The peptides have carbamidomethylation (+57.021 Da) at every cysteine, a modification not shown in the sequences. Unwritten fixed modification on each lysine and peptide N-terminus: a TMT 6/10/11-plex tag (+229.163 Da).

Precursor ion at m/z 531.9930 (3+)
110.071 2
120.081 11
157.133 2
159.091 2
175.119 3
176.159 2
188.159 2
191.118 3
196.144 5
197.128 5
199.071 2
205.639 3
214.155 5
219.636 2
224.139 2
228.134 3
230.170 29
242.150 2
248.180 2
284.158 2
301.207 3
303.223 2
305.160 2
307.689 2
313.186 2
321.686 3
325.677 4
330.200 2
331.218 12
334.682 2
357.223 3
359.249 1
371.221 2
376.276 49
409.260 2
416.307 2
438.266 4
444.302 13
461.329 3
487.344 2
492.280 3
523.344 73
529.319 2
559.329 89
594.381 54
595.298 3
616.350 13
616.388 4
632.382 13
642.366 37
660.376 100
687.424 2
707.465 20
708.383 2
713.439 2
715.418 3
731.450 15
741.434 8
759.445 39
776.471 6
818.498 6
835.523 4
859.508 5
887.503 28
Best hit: TLDTVQLAFK
Reliability: secure, 99%
PTMs: only the fixed ones
Theoretical neutral mass: 1592.9543 Da
Matched intensity: 85%
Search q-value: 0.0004
Ions assigned: imm. F at 120.081 | int(QL-CO) at 214.155 | int(VQ) at 228.134 | tag ion at 230.170 | int(QL) at 242.150 | a1 at 303.223 | int(QLA) at 313.186 | b1 at 331.218 | y1-NH3 at 359.249 | y1 at 376.276 | a2 at 416.307 | b2 at 444.302 | y2 at 523.344 | b3 at 559.329 | y3 at 594.381 | y9²⁺ at 632.382 | b4-H2O at 642.366 | b4 at 660.376 | y4 at 707.465 | a5 at 731.450 | b5-H2O at 741.434 | b5 at 759.445 | y5-NH3 at 818.498 | y5 at 835.523 | a6 at 859.508 | b6 at 887.503

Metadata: The sample was sourced from Sus scrofa domesticus. Sample details: material: lung tissue; tmt mix: control and hydrogen sulfide inhalation lung samples; fraction: fraction 4. Proteolysis was carried out with trypsin. Run on Orbitrap Fusion Lumos, fragmented with HCD.